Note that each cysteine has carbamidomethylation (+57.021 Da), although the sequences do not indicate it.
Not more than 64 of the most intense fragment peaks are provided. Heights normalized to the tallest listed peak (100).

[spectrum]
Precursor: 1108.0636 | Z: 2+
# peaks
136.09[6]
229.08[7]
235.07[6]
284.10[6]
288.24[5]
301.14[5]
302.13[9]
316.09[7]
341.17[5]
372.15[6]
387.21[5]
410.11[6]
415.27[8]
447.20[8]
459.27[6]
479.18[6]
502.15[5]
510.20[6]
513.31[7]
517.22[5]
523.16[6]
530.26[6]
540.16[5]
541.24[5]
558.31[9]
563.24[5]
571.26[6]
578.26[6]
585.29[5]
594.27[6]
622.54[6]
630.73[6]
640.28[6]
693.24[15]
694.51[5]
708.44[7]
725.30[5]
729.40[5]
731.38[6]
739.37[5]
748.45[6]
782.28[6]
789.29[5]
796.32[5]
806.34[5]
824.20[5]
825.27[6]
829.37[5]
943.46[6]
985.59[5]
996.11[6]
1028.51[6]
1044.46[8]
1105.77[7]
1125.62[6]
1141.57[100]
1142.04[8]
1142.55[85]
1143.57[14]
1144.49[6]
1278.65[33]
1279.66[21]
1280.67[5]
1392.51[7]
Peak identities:
* 136.09 = immonium Y
* 284.10 = b_3-H2O
* 288.24 = y_2
* 302.13 = b_3
* 372.15 = y_3-NH3
* 387.21 = a_4
* 415.27 = b_4
* 502.15 = y_4
* 571.26 = y_10++
* 578.26 = b_5
* 693.24 = b_6
* 796.32 = a_7
* 806.34 = b_7-H2O
* 824.20 = b_7
* 1044.46 = y_9
* 1141.57 = y_10
* 1278.65 = y_11
* 1279.66 = y_11 M+1
Proposed peptide: VSDLYDMIHPNSLNNLTIR
Confidence: very strong, 99%
Modified residues: none
Calculated mass: 2214.1103 Da
Precursor error: +1.1 ppm
Share of listed intensity explained: 41%
Bonds covered: 10 of 18
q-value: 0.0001
Species: Trichodesmium erythraeum
Residues the ladder does not order: V1-D3, N11-N15, L16-T17, I18-R19

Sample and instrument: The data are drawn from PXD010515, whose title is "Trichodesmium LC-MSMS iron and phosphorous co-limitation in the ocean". Origin (species): Trichodesmium erythraeum IMS101. Recorded for this sample: strain: IMS101. Proteins were digested with trypsin. The spectra were recorded on Orbitrap Fusion. Expect fragment mass errors of up to 0.5 m/z.